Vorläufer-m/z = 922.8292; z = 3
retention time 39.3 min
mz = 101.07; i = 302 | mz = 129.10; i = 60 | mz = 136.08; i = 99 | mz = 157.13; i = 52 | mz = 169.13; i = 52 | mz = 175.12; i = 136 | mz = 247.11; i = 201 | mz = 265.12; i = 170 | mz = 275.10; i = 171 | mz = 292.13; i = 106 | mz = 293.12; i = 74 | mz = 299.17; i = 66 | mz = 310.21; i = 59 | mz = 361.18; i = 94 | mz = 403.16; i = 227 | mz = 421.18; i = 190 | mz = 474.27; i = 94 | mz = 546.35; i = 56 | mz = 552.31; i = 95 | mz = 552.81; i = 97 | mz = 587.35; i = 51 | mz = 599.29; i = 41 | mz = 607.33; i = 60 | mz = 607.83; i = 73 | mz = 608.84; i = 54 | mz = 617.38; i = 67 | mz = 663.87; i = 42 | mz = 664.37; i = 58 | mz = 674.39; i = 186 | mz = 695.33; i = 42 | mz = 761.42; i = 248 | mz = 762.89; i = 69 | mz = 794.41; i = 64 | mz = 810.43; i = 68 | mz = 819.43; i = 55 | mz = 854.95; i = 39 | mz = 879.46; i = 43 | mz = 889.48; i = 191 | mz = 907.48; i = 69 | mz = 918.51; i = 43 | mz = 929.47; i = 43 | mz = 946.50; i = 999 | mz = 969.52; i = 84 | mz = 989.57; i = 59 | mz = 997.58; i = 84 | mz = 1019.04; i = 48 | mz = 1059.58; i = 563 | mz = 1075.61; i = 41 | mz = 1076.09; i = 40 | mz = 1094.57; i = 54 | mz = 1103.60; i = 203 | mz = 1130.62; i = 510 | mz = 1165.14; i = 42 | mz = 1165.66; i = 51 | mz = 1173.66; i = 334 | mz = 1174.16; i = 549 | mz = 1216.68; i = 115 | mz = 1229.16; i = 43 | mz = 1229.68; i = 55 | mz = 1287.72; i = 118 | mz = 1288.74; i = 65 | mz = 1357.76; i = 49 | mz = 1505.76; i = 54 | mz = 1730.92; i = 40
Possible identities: {"EYQPVLVHAGPFANIAIGQSSIIADR": 0.99}
Formula: C125H196N34O37
Calculated mass: 2765.4501 Da
Share of listed intensity explained: 73%
Peptide ends: one end was not made by the enzyme
Peaks accounted for:
mz = 101.07; i = 302; ann = imm Q | mz = 129.10; i = 60; ann = unassigned | mz = 136.08; i = 99; ann = imm Y | mz = 157.13; i = 52; ann = unassigned | mz = 169.13; i = 52; ann = unassigned | mz = 175.12; i = 136; ann = y1 | mz = 247.11; i = 201; ann = unassigned | mz = 265.12; i = 170; ann = a2 | mz = 275.10; i = 171; ann = b2-H2O | mz = 292.13; i = 106; ann = internal-YQ | mz = 293.12; i = 74; ann = b2 | mz = 299.17; i = 66; ann = internal-ANI | mz = 310.21; i = 59; ann = internal-PVL | mz = 361.18; i = 94; ann = y3 | mz = 403.16; i = 227; ann = b3-H2O | mz = 421.18; i = 190; ann = b3 | mz = 474.27; i = 94; ann = y4 | mz = 546.35; i = 56; ann = internal-PVLVH | mz = 552.31; i = 95; ann = unassigned | mz = 552.81; i = 97; ann = unassigned | mz = 587.35; i = 51; ann = y5 | mz = 599.29; i = 41; ann = b5-H2O | mz = 607.33; i = 60; ann = unassigned | mz = 607.83; i = 73; ann = unassigned | mz = 608.84; i = 54; ann = unassigned | mz = 617.38; i = 67; ann = internal-PVLVHA | mz = 663.87; i = 42; ann = unassigned | mz = 664.37; i = 58; ann = unassigned | mz = 674.39; i = 186; ann = y6 | mz = 695.33; i = 42; ann = unassigned | mz = 761.42; i = 248; ann = y7 | mz = 762.89; i = 69; ann = unassigned | mz = 794.41; i = 64; ann = unassigned | mz = 810.43; i = 68; ann = unassigned | mz = 819.43; i = 55; ann = unassigned | mz = 854.95; i = 39; ann = unassigned | mz = 879.46; i = 43; ann = unassigned | mz = 889.48; i = 191; ann = y8 | mz = 907.48; i = 69; ann = unassigned | mz = 918.51; i = 43; ann = unassigned | mz = 929.47; i = 43; ann = y9-NH3 | mz = 946.50; i = 999; ann = y9 | mz = 969.52; i = 84; ann = y19^2 | mz = 989.57; i = 59; ann = unassigned | mz = 997.58; i = 84; ann = unassigned | mz = 1019.04; i = 48; ann = y20^2 | mz = 1059.58; i = 563; ann = y10 | mz = 1075.61; i = 41; ann = unassigned | mz = 1076.09; i = 40; ann = unassigned | mz = 1094.57; i = 54; ann = b10 | mz = 1103.60; i = 203; ann = unassigned | mz = 1130.62; i = 510; ann = y11 | mz = 1165.14; i = 42; ann = y23-NH3^2 | mz = 1165.66; i = 51; ann = unassigned | mz = 1173.66; i = 334; ann = y23^2 | mz = 1174.16; i = 549; ann = y23^2 M+1 | mz = 1216.68; i = 115; ann = unassigned | mz = 1229.16; i = 43; ann = y24-NH3^2 | mz = 1229.68; i = 55; ann = unassigned | mz = 1287.72; i = 118; ann = unassigned | mz = 1288.74; i = 65; ann = unassigned | mz = 1357.76; i = 49; ann = y13 | mz = 1505.76; i = 54; ann = b14-H2O | mz = 1730.92; i = 40; ann = unassigned

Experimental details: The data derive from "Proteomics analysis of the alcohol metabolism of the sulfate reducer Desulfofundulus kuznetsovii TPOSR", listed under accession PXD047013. Sample species: Desulfofundulus sp. TPOSR. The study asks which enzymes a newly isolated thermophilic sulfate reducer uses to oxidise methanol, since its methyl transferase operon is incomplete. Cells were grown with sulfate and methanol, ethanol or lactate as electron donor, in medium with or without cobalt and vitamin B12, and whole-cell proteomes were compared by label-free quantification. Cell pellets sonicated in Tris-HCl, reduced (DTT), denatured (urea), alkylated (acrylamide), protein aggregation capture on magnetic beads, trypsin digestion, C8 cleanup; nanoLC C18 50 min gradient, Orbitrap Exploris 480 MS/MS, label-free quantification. Recorded for this sample: strain: TPOSR (DSM 110707); genome: GCF_011393055.1; material: cells; treatment: lactate (20 mM) as electron donor; time: mid-exponential phase. Enzyme: trypsin. MS2 spectra: HCD, acquired on Orbitrap Exploris 480.